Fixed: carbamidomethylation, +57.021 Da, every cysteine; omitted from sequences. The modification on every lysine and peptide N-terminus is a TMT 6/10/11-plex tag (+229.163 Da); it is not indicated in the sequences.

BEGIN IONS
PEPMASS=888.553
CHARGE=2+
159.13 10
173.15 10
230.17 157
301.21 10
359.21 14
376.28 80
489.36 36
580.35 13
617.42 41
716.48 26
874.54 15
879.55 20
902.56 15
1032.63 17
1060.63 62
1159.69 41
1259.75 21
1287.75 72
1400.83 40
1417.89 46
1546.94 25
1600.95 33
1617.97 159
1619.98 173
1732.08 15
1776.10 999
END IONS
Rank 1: EKGTWVQLK
Conf.: 99%
Elemental formula: C74[13C]12H141N16[15N]3O20
Protein: Large ribosomal subunit protein eL21 (RPL21, P46778)
Position in protein: 121-129
Observed mass: 1775.091 Da
Residues the ladder does not order: K2-T4
What each peak is: 230.17 [tag ion], 359.21 [b(1)], 376.28 [y(1)], 489.36 [y(2)], 580.35 [b(6)(2+)], 617.42 [y(3)], 874.54 [b(4)], 879.55 [p-H2O(2+)], 902.56 [y(5)], 1032.63 [a(5)], 1060.63 [b(5)], 1159.69 [b(6)], 1259.75 [a(7)], 1287.75 [b(7)], 1400.83 [b(8)], 1417.89 [y(8)], 1776.10 [p]

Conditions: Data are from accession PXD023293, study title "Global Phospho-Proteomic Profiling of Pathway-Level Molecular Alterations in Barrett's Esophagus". Organism(s): Homo sapiens. Enzyme: trypsin. The mass spectrometer used for acquisition was Q Exactive HF-X. Charge deconvolution was applied to those fragments whose charge was readable.